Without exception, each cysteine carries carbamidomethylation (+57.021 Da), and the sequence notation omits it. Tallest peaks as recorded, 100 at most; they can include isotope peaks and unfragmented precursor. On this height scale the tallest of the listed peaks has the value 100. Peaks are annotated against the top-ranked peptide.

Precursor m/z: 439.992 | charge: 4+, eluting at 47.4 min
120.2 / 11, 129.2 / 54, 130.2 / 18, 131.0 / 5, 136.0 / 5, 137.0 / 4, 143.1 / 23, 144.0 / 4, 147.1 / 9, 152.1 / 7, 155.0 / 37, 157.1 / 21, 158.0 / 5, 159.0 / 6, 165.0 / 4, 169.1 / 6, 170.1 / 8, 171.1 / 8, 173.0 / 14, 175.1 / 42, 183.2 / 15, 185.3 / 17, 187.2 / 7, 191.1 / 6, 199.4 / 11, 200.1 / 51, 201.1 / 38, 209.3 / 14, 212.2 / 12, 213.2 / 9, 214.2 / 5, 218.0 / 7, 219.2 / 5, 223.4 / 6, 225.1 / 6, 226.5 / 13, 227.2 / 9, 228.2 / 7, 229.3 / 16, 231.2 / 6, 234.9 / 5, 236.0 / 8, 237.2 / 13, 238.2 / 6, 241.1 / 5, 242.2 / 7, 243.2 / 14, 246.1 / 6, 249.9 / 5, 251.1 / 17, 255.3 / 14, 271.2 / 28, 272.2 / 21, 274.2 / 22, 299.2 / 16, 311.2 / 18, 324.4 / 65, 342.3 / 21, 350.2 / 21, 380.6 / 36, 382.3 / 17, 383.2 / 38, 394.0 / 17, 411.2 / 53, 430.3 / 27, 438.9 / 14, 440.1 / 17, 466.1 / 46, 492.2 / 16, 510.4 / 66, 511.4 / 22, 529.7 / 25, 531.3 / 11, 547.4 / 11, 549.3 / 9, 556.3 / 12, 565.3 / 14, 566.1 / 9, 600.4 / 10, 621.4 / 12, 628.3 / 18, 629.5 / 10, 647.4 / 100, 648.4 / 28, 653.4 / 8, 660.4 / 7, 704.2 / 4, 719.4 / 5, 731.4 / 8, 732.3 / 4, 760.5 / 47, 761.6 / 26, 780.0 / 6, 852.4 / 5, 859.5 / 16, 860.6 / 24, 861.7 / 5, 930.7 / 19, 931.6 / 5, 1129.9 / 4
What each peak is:
y1 +R 175.1
y2 +V 274.2
y3 +H 411.2
y4 +V 510.4
y5 +H 647.4
y5 2+ 324.4
y6 +L 760.5
y7 +V 859.5
y7 2+ 430.3
y8 +A 930.7
y8 2+ 466.1
y10 2+ +GA 529.7
y11 2+ +A 565.3
b2 +AG 129.2
b3 +V 228.2
b7 628.3
y1-H2O 157.1
a3 200.1
y4 M+1 511.4
y5 M+1 648.4
y6 M+1 761.6
y8 M+1 931.6
Ranked matches:
- AGVEAAEAGAAVLHVHVR (99%)
Elemental formula: C76H125N25O23
Intensity explained: 46%
Backbone bonds with an ion: 12 of 17
Observed mass: 1755.939 Da
Residues whose order the peaks leave open: A1-G2, E4-E7, G9-A10

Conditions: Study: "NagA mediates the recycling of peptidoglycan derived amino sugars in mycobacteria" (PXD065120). Species of origin: Mycolicibacterium smegmatis. Sample conditions: material: whole cells; medium: Middlebrook 7H9; time: mid-exponential phase (OD600 0.8); genotype: wild type. Protein digestion was performed with trypsin. Instrument of acquisition: Orbitrap Fusion. Low-resolution MS/MS; allow 0.5 m/z on fragment masses.